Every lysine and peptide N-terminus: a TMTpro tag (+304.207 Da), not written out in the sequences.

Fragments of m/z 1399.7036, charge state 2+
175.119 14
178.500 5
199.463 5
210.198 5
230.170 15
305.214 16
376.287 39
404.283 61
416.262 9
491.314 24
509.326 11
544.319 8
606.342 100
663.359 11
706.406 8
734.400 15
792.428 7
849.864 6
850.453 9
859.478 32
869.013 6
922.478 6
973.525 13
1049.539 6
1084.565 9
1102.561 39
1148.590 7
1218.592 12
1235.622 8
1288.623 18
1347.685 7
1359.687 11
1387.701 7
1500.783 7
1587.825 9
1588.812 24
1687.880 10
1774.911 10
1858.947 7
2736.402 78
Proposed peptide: VSN(+0.98)GAGSM(+15.99)SVSLVADENPFAQGALR
Confidence: 99%
Could also be: none in contention
Modifications: deamidation on N3 and oxidation on M8; Chemical formula: C112[13C]7H193N31[15N]2O42S; Precursor error: +1.8 ppm; Cleavages seen: 15 of 24; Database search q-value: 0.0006; Protein's organism: Mus musculus
Annotation:
175.119 14 y1
178.500 5 unassigned
199.463 5 unassigned
210.198 5 unassigned
230.170 15 unassigned
305.214 16 tag ion
376.287 39 a1
404.283 61 b1
416.262 9 y4
491.314 24 b2
509.326 11 unassigned
544.319 8 y5
606.342 100 b3
663.359 11 b4
706.406 8 a5
734.400 15 b5
792.428 7 unassigned
849.864 6 unassigned
850.453 9 unassigned
859.478 32 y8
869.013 6 unassigned
922.478 6 unassigned
973.525 13 y9
1049.539 6 unassigned
1084.565 9 unassigned
1102.561 39 y10
1148.590 7 unassigned
1218.592 12 unassigned
1235.622 8 unassigned
1288.623 18 y12
1347.685 7 unassigned
1359.687 11 unassigned
1387.701 7 y13
1500.783 7 y14
1587.825 9 y15
1588.812 24 unassigned
1687.880 10 unassigned
1774.911 10 unassigned
1858.947 7 unassigned
2736.402 78 unassigned

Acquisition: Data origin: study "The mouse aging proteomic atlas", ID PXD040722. The sample is from Mus musculus. The sample: strain: C57BL/6J; genotype: wild type; mixed in run: ages 6, 15, 24 and 30 months. The digest was prepared with trypsin. These spectra were measured on Orbitrap Fusion Lumos.